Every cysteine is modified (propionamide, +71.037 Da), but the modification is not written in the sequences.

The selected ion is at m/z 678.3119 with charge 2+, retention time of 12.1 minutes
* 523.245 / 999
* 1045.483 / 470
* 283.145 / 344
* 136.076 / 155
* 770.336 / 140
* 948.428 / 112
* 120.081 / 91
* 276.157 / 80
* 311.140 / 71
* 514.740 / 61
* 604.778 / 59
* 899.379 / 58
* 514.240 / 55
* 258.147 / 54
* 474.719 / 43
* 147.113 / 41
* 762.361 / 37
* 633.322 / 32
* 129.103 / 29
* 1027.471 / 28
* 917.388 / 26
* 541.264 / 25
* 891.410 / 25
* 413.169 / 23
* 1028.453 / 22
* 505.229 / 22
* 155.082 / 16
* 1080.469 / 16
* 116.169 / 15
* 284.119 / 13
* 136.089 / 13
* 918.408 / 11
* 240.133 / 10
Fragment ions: imm F 120.081, y1-H2O 129.103, imm Y 136.076, y1 147.113, int PG 155.082, y2-H2O 258.147, y2 276.157, a2 283.145, b2 311.140, int PGEE 413.169, y8 2+ 474.719, y4 505.229, y9-H2O 2+ 514.240, y9-H2O 2+ M+1 514.740, y9 2+ 523.245, int PGEEK 541.264, y10 2+ 604.778, y5 633.322, y6 762.361, y7 891.410, y8 948.428, y9-H2O 1027.471, y9-NH3 1028.453, y9 1045.483, b9 1080.469
Best hit: FYPGEEKNDEK (confident, 99%)
PTMs: none
Formula: C60H86N14O22
Theoretical neutral mass: 1354.6041 Da
Mass error: +3.8 ppm
Matched intensity: 91%
Protein match: Phosphoglycerate kinase (pgk, A0A1M6C497)
Neutral mass: 1354.609 Da

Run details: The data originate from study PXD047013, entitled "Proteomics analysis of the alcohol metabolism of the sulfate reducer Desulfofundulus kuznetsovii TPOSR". The analysed material came from Desulfofundulus sp. TPOSR. Digested with trypsin. Instrument: Orbitrap Exploris 480, HCD.